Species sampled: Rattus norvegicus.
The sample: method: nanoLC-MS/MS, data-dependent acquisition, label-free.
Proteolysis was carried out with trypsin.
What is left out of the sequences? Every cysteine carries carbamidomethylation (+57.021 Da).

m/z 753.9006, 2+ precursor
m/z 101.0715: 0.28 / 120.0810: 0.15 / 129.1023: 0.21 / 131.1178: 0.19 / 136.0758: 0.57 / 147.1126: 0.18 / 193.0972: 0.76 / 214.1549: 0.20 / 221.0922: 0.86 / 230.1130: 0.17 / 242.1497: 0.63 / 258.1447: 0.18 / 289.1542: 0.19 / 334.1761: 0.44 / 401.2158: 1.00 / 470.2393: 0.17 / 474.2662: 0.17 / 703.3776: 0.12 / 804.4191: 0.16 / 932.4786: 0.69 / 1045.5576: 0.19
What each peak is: b2 (221.0922) | a2 (193.0972) | y9 (932.4786) | LQ internal (242.1497) | imm(Y) (136.0758) | b3 (334.1761) | imm(Q) (101.0715) | y1-H2O (129.1023) | LQ-CO internal (214.1549) | y10 (1045.5576) | y1 (147.1126) | y2-NH3 (258.1447) | y4 (474.2662) | TQ internal (230.1130) | b8 (804.4191) | b7 (703.3776)
Shortlist:
1. GYLQIGATTQQAQK 99%
Modified residues: none; Molecular formula: C65H107N19O22; Calculated monoisotopic mass: 1505.7838 Da; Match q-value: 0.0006; Order not shown by the fragments: G1-Y2, G6-A7, T9-Q10, Q11-Q13